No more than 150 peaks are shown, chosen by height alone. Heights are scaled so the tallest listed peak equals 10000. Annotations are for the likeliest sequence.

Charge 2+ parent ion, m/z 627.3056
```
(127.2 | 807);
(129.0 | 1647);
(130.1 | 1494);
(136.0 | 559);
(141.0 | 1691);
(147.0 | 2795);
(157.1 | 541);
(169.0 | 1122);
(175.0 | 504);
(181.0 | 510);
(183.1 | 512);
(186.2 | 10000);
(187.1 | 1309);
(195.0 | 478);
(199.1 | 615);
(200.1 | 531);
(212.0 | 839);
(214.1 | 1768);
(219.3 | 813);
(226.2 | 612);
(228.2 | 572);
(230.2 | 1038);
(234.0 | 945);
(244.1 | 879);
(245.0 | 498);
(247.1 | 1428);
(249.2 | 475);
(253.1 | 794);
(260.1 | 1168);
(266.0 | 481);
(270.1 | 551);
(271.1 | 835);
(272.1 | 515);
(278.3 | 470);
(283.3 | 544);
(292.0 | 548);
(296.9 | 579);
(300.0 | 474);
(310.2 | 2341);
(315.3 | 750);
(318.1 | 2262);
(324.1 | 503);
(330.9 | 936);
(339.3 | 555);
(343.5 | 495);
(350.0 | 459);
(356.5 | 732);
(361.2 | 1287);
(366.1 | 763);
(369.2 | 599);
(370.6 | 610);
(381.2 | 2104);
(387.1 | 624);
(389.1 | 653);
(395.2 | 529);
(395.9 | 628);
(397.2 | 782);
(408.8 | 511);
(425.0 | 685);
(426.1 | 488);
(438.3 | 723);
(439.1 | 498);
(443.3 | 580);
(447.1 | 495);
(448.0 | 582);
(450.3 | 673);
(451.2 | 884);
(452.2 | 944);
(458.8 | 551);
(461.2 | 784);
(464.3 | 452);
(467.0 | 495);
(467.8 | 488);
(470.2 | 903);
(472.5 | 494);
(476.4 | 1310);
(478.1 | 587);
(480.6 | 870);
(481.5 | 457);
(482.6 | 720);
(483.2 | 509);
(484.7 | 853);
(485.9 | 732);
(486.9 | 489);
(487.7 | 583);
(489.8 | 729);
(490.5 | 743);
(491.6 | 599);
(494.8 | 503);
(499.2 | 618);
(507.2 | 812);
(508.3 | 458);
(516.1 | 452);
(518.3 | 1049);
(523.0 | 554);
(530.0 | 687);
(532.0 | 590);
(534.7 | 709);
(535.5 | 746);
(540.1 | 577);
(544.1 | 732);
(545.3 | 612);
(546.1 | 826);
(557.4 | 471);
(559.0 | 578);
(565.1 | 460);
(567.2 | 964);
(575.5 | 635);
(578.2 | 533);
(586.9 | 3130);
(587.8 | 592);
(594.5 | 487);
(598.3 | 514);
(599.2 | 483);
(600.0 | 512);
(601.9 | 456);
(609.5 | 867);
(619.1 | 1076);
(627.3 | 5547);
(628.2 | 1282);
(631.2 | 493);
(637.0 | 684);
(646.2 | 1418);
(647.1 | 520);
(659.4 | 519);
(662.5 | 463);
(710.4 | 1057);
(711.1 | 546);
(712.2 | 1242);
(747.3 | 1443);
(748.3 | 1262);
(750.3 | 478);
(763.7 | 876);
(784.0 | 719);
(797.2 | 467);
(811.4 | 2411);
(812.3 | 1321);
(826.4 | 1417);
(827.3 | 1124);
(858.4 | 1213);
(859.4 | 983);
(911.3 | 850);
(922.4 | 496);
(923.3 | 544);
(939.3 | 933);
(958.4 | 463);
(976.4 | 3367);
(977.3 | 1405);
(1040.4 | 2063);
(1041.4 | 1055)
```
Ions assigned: 147.0 y1 +K, 260.1 y2 +L, 361.2 y3 +T, 476.4 y4 +D, 710.4 y6 +SM[+15.9949], 811.4 y7 +T, 939.3 y8 +Q, 470.2 y8++, 1040.4 y9 +T, 214.1 b2 +NV, 443.3 b4 +TQ, 631.2 b6 +TS, 129.0 y1-H2O, 976.4 b9-H2O, 186.2 a2, 812.3 y7 isotope, 1041.4 y9 isotope
Suggested sequence: NVTQTSM[+15.9949]DTLK, 0.99
Chemical formula: C50H88N14O21S
Precursor mass error: -0.2 ppm
Share of listed intensity explained: 24%
Backbone bonds with an ion: 9 of 10

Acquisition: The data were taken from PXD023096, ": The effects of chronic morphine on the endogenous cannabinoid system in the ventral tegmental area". Material from Rattus norvegicus was analysed. Conditions of this sample: strain: Sprague Dawley; material: ventral tegmental area tissue; extract: RIPA lysate, SDS-PAGE in-gel trypsin digest. Data were collected on Orbitrap Fusion Lumos. Fragment masses are of low resolution, good to about 0.5 m/z.